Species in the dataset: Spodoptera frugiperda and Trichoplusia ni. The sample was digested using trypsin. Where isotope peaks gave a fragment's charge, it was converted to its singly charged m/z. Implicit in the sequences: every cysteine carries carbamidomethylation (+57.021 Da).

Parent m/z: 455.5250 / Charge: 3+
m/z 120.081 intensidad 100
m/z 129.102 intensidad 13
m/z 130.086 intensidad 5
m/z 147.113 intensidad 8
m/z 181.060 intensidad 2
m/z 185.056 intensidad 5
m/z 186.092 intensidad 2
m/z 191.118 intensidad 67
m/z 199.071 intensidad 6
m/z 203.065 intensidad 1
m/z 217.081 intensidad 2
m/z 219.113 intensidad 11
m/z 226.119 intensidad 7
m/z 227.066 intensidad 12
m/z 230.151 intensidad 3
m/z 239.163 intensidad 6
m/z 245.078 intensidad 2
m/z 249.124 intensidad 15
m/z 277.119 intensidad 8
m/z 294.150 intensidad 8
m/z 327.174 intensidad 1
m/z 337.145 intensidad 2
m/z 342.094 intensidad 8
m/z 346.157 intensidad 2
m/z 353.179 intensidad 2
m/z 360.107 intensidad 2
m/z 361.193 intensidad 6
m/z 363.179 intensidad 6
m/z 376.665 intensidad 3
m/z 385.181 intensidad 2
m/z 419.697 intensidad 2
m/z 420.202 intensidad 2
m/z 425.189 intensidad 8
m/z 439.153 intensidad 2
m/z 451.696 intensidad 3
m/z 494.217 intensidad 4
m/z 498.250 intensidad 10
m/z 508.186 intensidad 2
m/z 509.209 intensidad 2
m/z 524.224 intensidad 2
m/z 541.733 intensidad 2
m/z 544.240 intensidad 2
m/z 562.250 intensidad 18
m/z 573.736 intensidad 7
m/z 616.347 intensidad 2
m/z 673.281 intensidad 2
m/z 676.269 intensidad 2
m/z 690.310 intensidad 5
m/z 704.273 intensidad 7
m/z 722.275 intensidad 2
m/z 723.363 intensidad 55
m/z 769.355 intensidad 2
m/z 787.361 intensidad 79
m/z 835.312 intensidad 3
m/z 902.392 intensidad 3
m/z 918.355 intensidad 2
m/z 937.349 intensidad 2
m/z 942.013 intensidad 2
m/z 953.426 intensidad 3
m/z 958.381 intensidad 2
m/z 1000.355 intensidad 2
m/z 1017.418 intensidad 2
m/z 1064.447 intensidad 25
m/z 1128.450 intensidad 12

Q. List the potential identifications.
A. {"AFEDDPQHMM[Oxidation]K": "95%"}

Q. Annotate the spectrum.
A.
* 147.113 = y1
* 294.150 = y2
* 425.189 = y3
* 562.250 = y4
* 690.310 = y5
* 787.361 = y6
* 902.392 = y7
* 451.696 = y7(2+)
* 1017.418 = y8
* 509.209 = y8(2+)
* 573.736 = y9(2+)
* 219.113 = b2
* 129.102 = y1-H2O
* 130.086 = y1-NH3
* 230.151 = y2-CH4SO
* 277.119 = y2-NH3
* 361.193 = y3-CH4SO
* 498.250 = y4-CH4SO
* 544.240 = y4-H2O
* 673.281 = y5-NH3
* 337.145 = y5-NH3(2+)
* 723.363 = y6-CH4SO
* 419.697 = y7-CH4SO(2+)
* 1128.450 = y9-H2O
* 541.733 = y9-CH4SO(2+)
* 191.118 = a2
* 217.081 = internal ED-CO
* 226.119 = internal PQ
* 227.066 = internal ED-H2O
* 245.078 = internal ED
* 342.094 = internal EDD-H2O
* 360.107 = internal EDD
* 363.179 = internal PQH
* 494.217 = internal PQHM
* 120.081 = immonium F

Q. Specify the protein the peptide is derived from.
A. Dipeptidyl peptidase 3 (LOC113495042, A0A7E5VMK3, Trichoplusia ni), residues 179 to 189.

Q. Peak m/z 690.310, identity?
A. The annotation at m/z 690.310 is y5, which stands for the last 5 residues (QHMMK), charge 1+.

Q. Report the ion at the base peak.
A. The annotation at m/z 120.081 is immonium F, which stands for the immonium ion of phenylalanine.